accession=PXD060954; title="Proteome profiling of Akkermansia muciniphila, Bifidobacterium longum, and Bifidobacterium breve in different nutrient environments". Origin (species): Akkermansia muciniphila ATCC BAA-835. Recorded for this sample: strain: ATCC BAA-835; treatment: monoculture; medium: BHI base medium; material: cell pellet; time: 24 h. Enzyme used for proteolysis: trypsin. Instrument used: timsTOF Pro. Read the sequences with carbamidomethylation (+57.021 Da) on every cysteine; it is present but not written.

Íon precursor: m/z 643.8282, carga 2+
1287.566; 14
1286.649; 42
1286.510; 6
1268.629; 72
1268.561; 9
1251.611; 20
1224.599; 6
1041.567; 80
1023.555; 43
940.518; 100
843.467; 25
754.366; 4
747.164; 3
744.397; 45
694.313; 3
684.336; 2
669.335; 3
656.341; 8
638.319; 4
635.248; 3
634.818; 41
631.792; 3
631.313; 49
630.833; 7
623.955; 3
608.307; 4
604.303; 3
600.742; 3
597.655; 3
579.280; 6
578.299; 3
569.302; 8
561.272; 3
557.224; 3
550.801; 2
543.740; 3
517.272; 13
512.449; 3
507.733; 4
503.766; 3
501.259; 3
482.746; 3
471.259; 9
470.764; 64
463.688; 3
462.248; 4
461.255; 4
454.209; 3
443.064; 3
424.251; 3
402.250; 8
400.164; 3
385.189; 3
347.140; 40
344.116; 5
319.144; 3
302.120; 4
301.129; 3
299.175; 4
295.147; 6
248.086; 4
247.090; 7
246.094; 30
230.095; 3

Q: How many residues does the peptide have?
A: 11 residues long.

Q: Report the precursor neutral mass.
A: From (m/z − 1.00728) × 2 we get 1285.642 Da.

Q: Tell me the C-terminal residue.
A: Arginine, i.e. R.

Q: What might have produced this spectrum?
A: {"MNTPVLNDNLR": "99%"}

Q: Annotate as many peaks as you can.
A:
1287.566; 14 [?]
1286.649; 42 [p]
1286.510; 6 [?]
1268.629; 72 [?]
1268.561; 9 [?]
1251.611; 20 [?]
1224.599; 6 [?]
1041.567; 80 [y9]
1023.555; 43 [y9-H2O]
940.518; 100 [y8]
843.467; 25 [y7]
754.366; 4 [?]
747.164; 3 [?]
744.397; 45 [y6]
694.313; 3 [?]
684.336; 2 [?]
669.335; 3 [?]
656.341; 8 [b6]
638.319; 4 [?]
635.248; 3 [?]
634.818; 41 [p-H2O²⁺]
631.792; 3 [?]
631.313; 49 [y5]
630.833; 7 [?]
623.955; 3 [?]
608.307; 4 [?]
604.303; 3 [?]
600.742; 3 [?]
597.655; 3 [?]
579.280; 6 [?]
578.299; 3 [y10²⁺]
569.302; 8 [y10-H2O²⁺]
561.272; 3 [?]
557.224; 3 [?]
550.801; 2 [?]
543.740; 3 [?]
517.272; 13 [y4]
512.449; 3 [?]
507.733; 4 [?]
503.766; 3 [?]
501.259; 3 [?]
482.746; 3 [?]
471.259; 9 [?]
470.764; 64 [y8²⁺]
463.688; 3 [?]
462.248; 4 [y8-NH3²⁺]
461.255; 4 [?]
454.209; 3 [?]
443.064; 3 [?]
424.251; 3 [?]
402.250; 8 [y3]
400.164; 3 [?]
385.189; 3 [?]
347.140; 40 [b3]
344.116; 5 [?]
319.144; 3 [a3]
302.120; 4 [?]
301.129; 3 [?]
299.175; 4 [?]
295.147; 6 [?]
248.086; 4 [?]
247.090; 7 [?]
246.094; 30 [b2]
230.095; 3 [?]

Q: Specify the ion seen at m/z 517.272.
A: m/z 517.272 represents y4, namely the last 4 residues (DNLR), charge 1+.